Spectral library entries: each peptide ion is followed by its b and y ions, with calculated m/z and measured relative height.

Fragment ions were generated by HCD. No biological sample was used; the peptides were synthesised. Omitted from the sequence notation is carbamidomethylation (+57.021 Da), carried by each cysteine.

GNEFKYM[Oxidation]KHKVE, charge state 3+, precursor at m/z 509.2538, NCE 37
148.060,"85" [y1]; 172.072,"100" [b2]; 247.129,"43" [y2]; 256.645,"24" [y4^2+]; 301.114,"30" [b3];
320.692,"5" [y5^2+]; 375.224,"59" [y3]; 394.210,"6" [y6^2+]; 448.183,"5" [b4]; 475.742,"27" [y7^2+];
512.283,"80" [y4]; 539.789,"52" [y8^2+]; 576.269,"7" [b9^2+]; 576.278,"7" [b5]; 613.324,"53" [y9^2+];
640.378,"58" [y5]; 677.845,"18" [y10^2+]; 787.413,"20" [y6]; 950.476,"36" [y7]

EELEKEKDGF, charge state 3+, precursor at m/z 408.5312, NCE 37
166.086,"100" [y1]; 223.108,"21" [y2]; 259.092,"4" [b2]; 315.161,"7" [b5^2+]; 338.135,"2" [y3];
362.187,"9" [y6^2+]; 466.230,"39" [y4]; 483.251,"12" [y8^2+]; 529.754,"6" [b9^2+]; 595.272,"32" [y5];
723.367,"25" [y6]; 852.410,"9" [y7]

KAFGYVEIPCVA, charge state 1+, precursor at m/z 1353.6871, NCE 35
200.139,"3" [b2]; 347.208,"15" [b3]; 349.154,"4" [y3]; 404.229,"6" [b4]; 446.207,"40" [y4];
559.291,"8" [y5]; 567.293,"39" [b5]; 666.361,"46" [b6]; 795.404,"97" [b7]; 908.488,"100" [b8];
1005.540,"4" [b9]; 1165.571,"4" [b10]; 1264.639,"4" [b11]

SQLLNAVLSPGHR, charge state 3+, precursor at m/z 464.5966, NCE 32
175.119,"17" [y1]; 216.098,"52" [b2]; 233.630,"28" [y4^2+]; 277.146,"9" [y5^2+]; 312.178,"3" [y2];
329.182,"15" [b3]; 333.688,"1" [y6^2+]; 369.199,"12" [y3]; 383.222,"2" [y7^2+]; 418.741,"1" [y8^2+];
442.266,"4" [b4]; 466.252,"74" [y4]; 475.762,"2" [y9^2+]; 532.304,"1" [y10^2+]; 553.284,"72" [y5];
556.309,"5" [b5]; 588.846,"1" [y11^2+]; 609.336,"6" [b12^2+]; 627.346,"21" [b6]; 666.368,"100" [y6];
726.414,"4" [b7]; 765.437,"20" [y7]; 836.474,"12" [y8]; 950.517,"14" [y9]; 1063.601,"1" [y10]

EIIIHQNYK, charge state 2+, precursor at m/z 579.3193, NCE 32
147.113,"15" [y1]; 243.134,"73" [b2]; 310.176,"9" [y2]; 345.172,"36" [y5^2+]; 356.218,"25" [b3];
401.714,"26" [y6^2+]; 424.219,"19" [y3]; 458.256,"36" [y7^2+]; 469.302,"2" [b4]; 514.798,"8" [y8^2+];
552.278,"32" [y4]; 689.337,"100" [y5]; 734.420,"3" [b6]; 802.421,"62" [y6]; 848.462,"4" [b7];
915.505,"45" [y7]; 1011.526,"3" [b8]; 1028.589,"1" [y8]

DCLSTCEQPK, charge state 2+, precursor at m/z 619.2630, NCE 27
147.113,"2" [y1]; 244.166,"20" [y2]; 276.065,"73" [b2]; 372.224,"4" [y3]; 381.676,"1" [y6^2+];
389.149,"15" [b3]; 476.181,"7" [b4]; 481.734,"2" [y8^2+]; 501.267,"5" [y4]; 561.750,"3" [y9^2+];
661.297,"15" [y5]; 762.345,"31" [y6]; 849.377,"100" [y7]; 866.302,"1" [b7]; 962.461,"59" [y8];
994.360,"2" [b8]

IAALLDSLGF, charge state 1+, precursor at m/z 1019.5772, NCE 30
166.086,"3" [y1]; 185.128,"29" [b2]; 223.108,"4" [y2]; 256.166,"100" [b3]; 336.192,"3" [y3];
369.250,"69" [b4]; 482.334,"12" [b5]; 597.361,"6" [b6]; 684.393,"14" [b7]; 854.498,"11" [b9]

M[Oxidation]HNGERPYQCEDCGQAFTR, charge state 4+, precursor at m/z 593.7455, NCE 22
175.119,"8" [y1]; 276.167,"9" [y2]; 340.180,"10" [y6^2+]; 371.158,"13" [b6^2+]; 423.235,"53" [y3];
494.272,"100" [y4]; 511.866,"17" [b12^3+]; 565.246,"43" [b9^2+]; 622.331,"21" [y5]; 645.261,"19" [b10^2+];
650.582,"12" [b16^3+]; 679.352,"38" [y6]; 709.782,"34" [b11^2+]; 767.296,"68" [b12^2+]; 839.383,"17" [y7];
847.311,"40" [b13^2+]; 875.822,"26" [b14^2+]; 939.851,"17" [b15^2+]

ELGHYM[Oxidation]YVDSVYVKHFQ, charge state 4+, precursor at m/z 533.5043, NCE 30
147.076,"25" [y1]; 187.104,"4" [y4^3+]; 216.106,"1" [y3^2+]; 219.111,"1" [b4^2+]; 243.134,"2" [b2];
294.145,"18" [y2]; 329.687,"3" [y5^2+]; 374.857,"1" [y9^3+]; 411.219,"22" [y6^2+]; 431.204,"23" [y3];
460.753,"13" [y7^2+]; 504.269,"26" [y8^2+]; 559.299,"27" [y4]; 561.783,"100" [y9^2+]; 565.601,"1" [y13^3+];
600.278,"1" [b5]; 611.317,"32" [y10^2+]; 630.294,"19" [y15^3+]; 658.367,"26" [y5]; 667.989,"2" [y16^3+];
692.848,"17" [y11^2+]; 747.313,"1" [b6]; 766.366,"2" [y12^2+]; 821.430,"46" [y6]; 847.898,"3" [y13^2+];
920.499,"5" [y7]; 1007.531,"4" [y8]; 1122.558,"6" [y9]; 1211.504,"1" [b10]

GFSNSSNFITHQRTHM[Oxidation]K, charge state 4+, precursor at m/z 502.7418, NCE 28
147.113,"11" [y1]; 205.097,"40" [b2]; 292.129,"3" [b3]; 294.148,"9" [y2]; 352.179,"3" [y8^3+];
389.873,"3" [y9^3+]; 408.711,"4" [y6^2+]; 438.896,"3" [y10^3+]; 477.240,"19" [y7^2+]; 505.921,"11" [y12^3+];
527.764,"83" [y8^2+]; 534.932,"20" [y13^3+]; 572.946,"10" [y14^3+]; 584.306,"69" [y9^2+]; 601.957,"34" [y15^3+];
657.840,"48" [y10^2+]; 688.356,"4" [y5]; 714.862,"48" [y11^2+]; 758.378,"59" [y12^2+]; 801.894,"100" [y13^2+];
816.414,"4" [y6]; 1054.521,"4" [y8]

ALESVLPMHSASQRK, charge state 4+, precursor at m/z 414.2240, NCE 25
147.113,"1" [y1]; 185.128,"11" [b2]; 314.171,"1" [b3]; 338.690,"1" [y6^2+]; 347.847,"9" [y9^3+];
385.541,"5" [y10^3+]; 401.203,"1" [b4]; 407.220,"13" [y7^2+]; 447.575,"1" [y12^3+]; 472.740,"6" [y8^2+];
500.271,"1" [b5]; 518.305,"2" [y4]; 521.267,"100" [y9^2+]; 568.792,"2" [b11^2+]; 577.809,"28" [y10^2+];
589.342,"3" [y5]; 627.343,"6" [y11^2+]; 670.859,"7" [y12^2+]; 676.374,"6" [y6]; 735.380,"1" [y13^2+];
813.433,"3" [y7]; 1041.526,"1" [y9]

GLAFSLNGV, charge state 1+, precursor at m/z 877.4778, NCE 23
171.113,"2" [b2]; 242.150,"21" [b3]; 289.151,"23" [y3]; 389.218,"21" [b4]; 402.235,"23" [y4];
476.250,"53" [b5]; 489.267,"76" [y5]; 589.334,"100" [b6]; 636.335,"62" [y6]; 703.377,"64" [b7];
707.372,"37" [y7]; 760.399,"46" [b8]

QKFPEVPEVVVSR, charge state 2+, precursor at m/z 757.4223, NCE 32
175.119,"12" [y1]; 257.161,"10" [b2]; 404.229,"32" [b3]; 555.811,"7" [y10^2+]; 559.356,"5" [y5];
629.346,"4" [y11^2+]; 785.452,"50" [y7]; 884.520,"15" [y8]; 1013.563,"8" [y9]; 1110.615,"100" [y10];
1257.684,"34" [y11]